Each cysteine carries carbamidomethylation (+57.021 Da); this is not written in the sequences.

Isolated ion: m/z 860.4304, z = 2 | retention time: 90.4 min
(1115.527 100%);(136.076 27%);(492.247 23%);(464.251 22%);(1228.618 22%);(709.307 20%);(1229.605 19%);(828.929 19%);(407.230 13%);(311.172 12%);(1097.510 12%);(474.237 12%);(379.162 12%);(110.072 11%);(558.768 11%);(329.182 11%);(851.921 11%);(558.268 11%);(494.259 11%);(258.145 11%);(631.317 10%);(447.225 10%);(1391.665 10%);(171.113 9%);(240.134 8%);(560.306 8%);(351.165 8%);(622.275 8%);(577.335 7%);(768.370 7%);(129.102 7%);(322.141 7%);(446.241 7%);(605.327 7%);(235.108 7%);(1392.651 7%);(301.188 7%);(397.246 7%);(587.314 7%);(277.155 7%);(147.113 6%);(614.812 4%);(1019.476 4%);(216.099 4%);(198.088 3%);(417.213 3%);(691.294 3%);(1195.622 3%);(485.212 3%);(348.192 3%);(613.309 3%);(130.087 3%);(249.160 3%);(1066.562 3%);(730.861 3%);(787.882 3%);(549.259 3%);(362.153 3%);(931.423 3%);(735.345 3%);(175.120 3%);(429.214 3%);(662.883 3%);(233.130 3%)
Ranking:
1. LGSAYLPSYHHSPYK | 0.99
Modified residues: none; Precursor mass error: +2.7 ppm; Backbone bonds with an ion: 10 of 14; Protein match: E3 ubiquitin-protein ligase PDZRN3 (PDZRN3, Q9UPQ7); Residues: 855-869; Taxon: Homo sapiens; Observed mass: 1718.846 Da; Stretches of unproven order: L1-G2, P7-Y9, P13-Y14
Labelled peaks:
ion	m/z
imm(H)	110.072
y1-H2O	129.102
y1-NH3	130.087
imm(Y)	136.076
y1	147.113
b2	171.113
internal GSA-H2O	198.088
internal GSA	216.099
internal AY	235.108
b3-H2O	240.134
internal YL-CO	249.160
b3	258.145
internal YL	277.155
a4	301.188
b4-H2O	311.172
internal SAY	322.141
b4	329.182
internal AYL	348.192
internal GSAY	379.162
y3	407.230
a5	464.251
b5-H2O	474.237
internal PSYH	485.212
b5	492.247
y4	494.259
y9-H2O++	549.259
y9++	558.268
y9++ 13C	558.768
a6	577.335
b6-H2O	587.314
b6	605.327
y5-H2O	613.309
y10++	614.812
internal PSYHH	622.275
y5	631.317
internal PSYHHS	709.307
y6	768.370
precursor-NH3++	851.921
y9-H2O	1097.510
y9	1115.527
y10	1228.618
y11	1391.665
b13-H2O	1392.651

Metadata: Source organism: Homo sapiens. Recorded for this sample: material: cells; extract: HLA class I bound peptides (immunoprecipitation); fraction: SCX fraction 3. The data were collected using HCD fragmentation.